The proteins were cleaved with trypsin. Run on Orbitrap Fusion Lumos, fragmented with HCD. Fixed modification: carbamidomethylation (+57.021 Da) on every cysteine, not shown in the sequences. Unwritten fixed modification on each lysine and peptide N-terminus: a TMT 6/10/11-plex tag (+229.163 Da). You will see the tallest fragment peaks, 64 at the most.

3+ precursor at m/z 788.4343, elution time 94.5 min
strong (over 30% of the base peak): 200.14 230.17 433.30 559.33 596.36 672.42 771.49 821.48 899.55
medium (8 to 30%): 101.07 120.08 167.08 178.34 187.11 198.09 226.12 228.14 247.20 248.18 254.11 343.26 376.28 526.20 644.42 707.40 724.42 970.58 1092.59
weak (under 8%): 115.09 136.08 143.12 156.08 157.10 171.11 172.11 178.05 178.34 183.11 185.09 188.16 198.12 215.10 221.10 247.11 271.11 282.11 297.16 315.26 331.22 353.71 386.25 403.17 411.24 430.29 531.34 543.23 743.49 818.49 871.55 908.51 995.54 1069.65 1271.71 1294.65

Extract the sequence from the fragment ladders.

In neutral form, the 3+ precursor at m/z 788.4343 has a mass of 2362.281 Da.

y series, reading in from the C-terminus, initial value water plus a proton (19.018):
y1 376.28: +357.26 = K(+229.16)
y2 433.30: +57.02 = G
y3 596.36: +163.06 = Y
y4 724.42: +128.06 = Q
y5 821.48: +97.06 = P
y6 908.51: +87.03 = S
y7 995.54: +87.03 = S
y8 1092.59: +97.05 = P
y10 1294.65: +202.06 = a gap (could be A + M, or D + S, in either order)
Intact peptide (MH+) less the final y ion: 1068.64 = a stretch that the mass alone does not identify

The b ions, taken from the N-terminus, build up from a proton (1.007):
b1 343.26: +342.25 = L/I with the terminal +229.16
b2 430.29: +87.03 = S
b3 559.33: +129.04 = E
b4 672.42: +113.09 = L/I
b5 771.49: +99.07 = V
b6 899.55: +128.06 = Q
b7 970.58: +71.03 = A
b8 1069.65: +99.07 = V
b10 1271.71: +202.06 = a gap (could be A + M, or D + S, in either order)

From these steps alone: LSELVQAV{202.06}PSSPQYGK. L = Leu or Ile.

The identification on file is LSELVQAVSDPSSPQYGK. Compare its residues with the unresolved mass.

202.06: SD, 202.059 by calculation
The peptide's calculated mass is 2362.279 Da.

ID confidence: 0.99
Interpreted peaks: {"Imm-Q": 101.07, "Imm-Y": 136.08, "AV-CO internal": 143.12, "PS-CO internal": 157.10, "PS-H2O internal": 167.08, "AV internal": 171.11, "PS internal": 185.09, "VS internal": 187.11, "PQ-CO internal": 198.12, "VQ-CO internal": 200.14, "PQ internal": 226.12, "VQ internal": 228.14, "intact tag": 230.17, "a1": 315.26, "b1": 343.26, "y1": 376.28, "y5++": 411.24, "b2": 430.29, "y2": 433.30, "a3": 531.34, "b3": 559.33, "y3": 596.36, "a4": 644.42, "b4": 672.42, "y4-NH3": 707.40, "y4": 724.42, "a5": 743.49, "b5": 771.49, "y5": 821.48, "a6": 871.55, "b6": 899.55, "y6": 908.51, "b7": 970.58, "y7": 995.54, "b8": 1069.65, "y8": 1092.59, "b10": 1271.71, "y10": 1294.65}